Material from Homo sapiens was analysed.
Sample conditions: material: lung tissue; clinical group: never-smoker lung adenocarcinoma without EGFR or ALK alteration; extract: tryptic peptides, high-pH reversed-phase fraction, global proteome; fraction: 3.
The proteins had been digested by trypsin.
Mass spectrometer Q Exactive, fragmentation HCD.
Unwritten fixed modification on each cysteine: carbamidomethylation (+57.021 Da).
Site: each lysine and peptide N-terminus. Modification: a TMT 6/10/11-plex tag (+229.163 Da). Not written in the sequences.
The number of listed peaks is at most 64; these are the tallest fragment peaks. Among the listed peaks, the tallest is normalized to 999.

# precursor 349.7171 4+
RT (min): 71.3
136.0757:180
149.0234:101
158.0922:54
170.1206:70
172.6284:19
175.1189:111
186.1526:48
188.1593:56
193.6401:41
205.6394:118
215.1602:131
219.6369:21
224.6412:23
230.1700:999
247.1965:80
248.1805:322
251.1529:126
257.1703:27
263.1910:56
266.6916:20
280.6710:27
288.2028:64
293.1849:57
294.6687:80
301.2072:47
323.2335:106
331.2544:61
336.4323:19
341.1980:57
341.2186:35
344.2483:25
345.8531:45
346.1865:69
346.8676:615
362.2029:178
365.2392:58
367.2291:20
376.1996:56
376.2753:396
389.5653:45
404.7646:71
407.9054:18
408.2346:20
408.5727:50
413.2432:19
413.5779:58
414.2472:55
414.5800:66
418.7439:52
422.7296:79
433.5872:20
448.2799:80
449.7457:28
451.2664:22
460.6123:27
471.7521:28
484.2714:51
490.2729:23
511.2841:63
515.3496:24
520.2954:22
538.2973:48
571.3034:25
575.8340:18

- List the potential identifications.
  RDSYIRK
Posterior probability: 99%

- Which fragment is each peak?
  230.17	tag ion
376.28	y1
136.08	immonium Y
251.15	b2^2+
323.23	y3^2+
448.28	y5^2+
294.67	b3^2+
404.76	y4^2+
376.20	b4^2+
484.27	b2-17
193.64	b1^2+
571.30	b3-17
515.35	y2-17
266.69	y2^2+

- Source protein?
  Exonuclease 3'-5' domain-containing protein 2 (EXD2, Q9NVH0), residues 426 to 432.